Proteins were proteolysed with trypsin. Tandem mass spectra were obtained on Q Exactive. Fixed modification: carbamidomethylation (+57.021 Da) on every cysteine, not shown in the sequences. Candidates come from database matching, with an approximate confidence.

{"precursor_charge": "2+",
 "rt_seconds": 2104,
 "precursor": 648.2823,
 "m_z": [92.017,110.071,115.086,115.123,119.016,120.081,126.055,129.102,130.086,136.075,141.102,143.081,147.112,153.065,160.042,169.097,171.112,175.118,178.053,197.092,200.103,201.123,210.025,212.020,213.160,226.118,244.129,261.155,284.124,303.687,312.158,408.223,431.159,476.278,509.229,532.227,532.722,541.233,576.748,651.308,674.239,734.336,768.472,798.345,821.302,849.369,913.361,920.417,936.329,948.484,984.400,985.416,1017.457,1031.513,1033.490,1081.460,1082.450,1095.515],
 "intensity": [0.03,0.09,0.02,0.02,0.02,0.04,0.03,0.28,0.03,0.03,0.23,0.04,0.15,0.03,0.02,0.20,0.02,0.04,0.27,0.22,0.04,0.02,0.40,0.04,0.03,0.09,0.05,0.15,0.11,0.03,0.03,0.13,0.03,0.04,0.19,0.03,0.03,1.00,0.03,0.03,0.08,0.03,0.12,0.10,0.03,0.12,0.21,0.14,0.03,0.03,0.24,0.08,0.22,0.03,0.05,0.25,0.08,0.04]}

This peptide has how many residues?
11 residues long.

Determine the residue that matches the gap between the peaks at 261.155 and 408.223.
The match is phenylalanine (F): gap 147.068, residue mass 147.068.

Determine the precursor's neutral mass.
A neutral mass of 1294.550 Da follows from (m/z − 1.00728) × 2.

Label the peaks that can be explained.
mz,ion
147.11,y1 +K
261.16,y2 +N
408.22,y3 +F
651.31,y5 +NE
798.35,y6 +M(ox)
984.40,y8 +AD
1081.46,y9 +P
541.23,y9++
576.75,y10++ +A
312.16,b3 +(ac)-TAP
129.10,y1-H2O
130.09,y1-NH3
244.13,y2-NH3
849.37,y7-CH4SO
1017.46,y9-CH4SO
532.23,y9-H2O++
532.72,y9-NH3++
197.09,b2-H2O
141.10,internal AP-CO
169.10,internal AP
284.12,internal PAD
431.16,internal PADM(ox)
674.24,internal PADM(ox)NE
120.08,immonium F

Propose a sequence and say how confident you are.
  (ac)-TAPADM(ox)NEFNK | 0.99

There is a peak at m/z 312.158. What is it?
m/z 312.158 is b3: the first 3 residues (TAP), charge 1+.

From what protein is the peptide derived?
Nitroreductase family deazaflavin-dependent oxidoreductase (RAM_42925, A0A9R0P642), residues 2 to 12.

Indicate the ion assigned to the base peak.
m/z 541.233 is labelled y9++, which refers to the last 9 residues (PADMNEFNK), charge 2+.